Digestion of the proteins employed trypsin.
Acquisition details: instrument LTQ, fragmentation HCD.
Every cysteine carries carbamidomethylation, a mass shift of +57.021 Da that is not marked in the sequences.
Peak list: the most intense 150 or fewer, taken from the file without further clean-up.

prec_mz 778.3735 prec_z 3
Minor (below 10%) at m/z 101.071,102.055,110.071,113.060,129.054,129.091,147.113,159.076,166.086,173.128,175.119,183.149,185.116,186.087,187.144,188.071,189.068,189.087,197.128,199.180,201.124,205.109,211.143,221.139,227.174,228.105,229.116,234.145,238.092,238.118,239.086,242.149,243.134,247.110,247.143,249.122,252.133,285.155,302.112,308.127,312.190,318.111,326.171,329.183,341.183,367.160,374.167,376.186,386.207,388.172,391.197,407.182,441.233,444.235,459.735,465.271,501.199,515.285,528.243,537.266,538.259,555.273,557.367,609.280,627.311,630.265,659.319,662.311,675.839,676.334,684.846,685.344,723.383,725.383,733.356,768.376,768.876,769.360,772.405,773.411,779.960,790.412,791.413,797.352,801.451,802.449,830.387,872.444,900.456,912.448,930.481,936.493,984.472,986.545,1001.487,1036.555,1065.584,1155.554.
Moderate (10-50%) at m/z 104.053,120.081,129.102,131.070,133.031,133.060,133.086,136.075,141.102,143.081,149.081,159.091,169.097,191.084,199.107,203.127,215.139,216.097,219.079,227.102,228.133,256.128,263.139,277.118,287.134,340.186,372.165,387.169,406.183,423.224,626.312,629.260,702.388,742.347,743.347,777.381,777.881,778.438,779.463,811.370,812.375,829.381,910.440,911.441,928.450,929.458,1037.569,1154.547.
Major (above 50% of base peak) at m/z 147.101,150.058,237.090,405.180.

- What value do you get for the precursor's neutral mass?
  From (m/z − 1.00728) × 3 we get 2332.099 Da.

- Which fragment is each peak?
  y2 (237.090); y1 (150.058); y4 (405.180); b8-H2O (910.440); int(PA) (169.097); int(PE) (227.102); Imm-F (120.081); int(PAS) (256.128); b8 (928.450); b8-H2O M+1 (911.441); b6 (742.347); Imm-M (104.053); int(PA-CO) (141.102); y4-H2O (387.169); int(PEITNA) (626.312); b7-H2O (811.370); int(PEI) (340.186); y4 M+1 (406.183); int(FE) (277.118); b8 M+1 (929.458); Imm-Y (136.075); int(IT) (215.139); b7 (829.381); b5 (629.260); b10 (1154.547); int(TNA) (287.134); y2-H2O (219.079); int(TN) (216.097); b6 M+1 (743.347); b7-H2O M+1 (812.375); int(PE-CO) (199.107); b3 (372.165); y2 M+1 (238.092); int(PEIT) (441.233); Imm-H (110.071); b14-H2O²⁺ (768.376); int(LS) (201.124); int(PAS-H2O) (238.118); b8-H2O M+2 (912.448); Imm-E (102.055); int(PEITN) (555.273); b14-H2O²⁺ M+1 (768.876); b10 M+1 (1155.554); b12-NH3²⁺ (676.334); int(VP) (197.128); int(LS-CO) (173.128); int(PEITNA) M+1 (627.311); int(NAV) (285.155); int(AS) (159.076); int(VF) (247.143); b7 M+1 (830.387); Imm-Q (101.071); y3 (308.127); b13-NH3²⁺ (733.356); b12²⁺ (684.846); int(VFE) (376.186); int(FEP) (374.167); int(QLS) (329.183); b12-H2O²⁺ (675.839); int(VPE) (326.171); int(IT-CO) (187.144); b5 M+1 (630.265); y4-H2O M+1 (388.172); int(FE-CO) (249.122); int(NA) (186.087); int(EI) (243.134); b12²⁺ M+1 (685.344); int(PE) M+1 (228.105); int(QL) (242.149); b16²⁺ (900.456)

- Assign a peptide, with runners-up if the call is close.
  AYHEQLSVPEITNAVFEPASM
Assignment confidence: 99%

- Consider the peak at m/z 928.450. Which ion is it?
  That's b8 at m/z 928.450, in other words the first 8 residues (AYHEQLSV), charge 1+.

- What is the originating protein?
  Tubulin alpha-5 chain (TUBA5, B9DHQ0), residues 281 to 301; the same sequence is also encoded elsewhere (other genes: 1).

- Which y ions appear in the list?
  y1, y2, y3 and y4.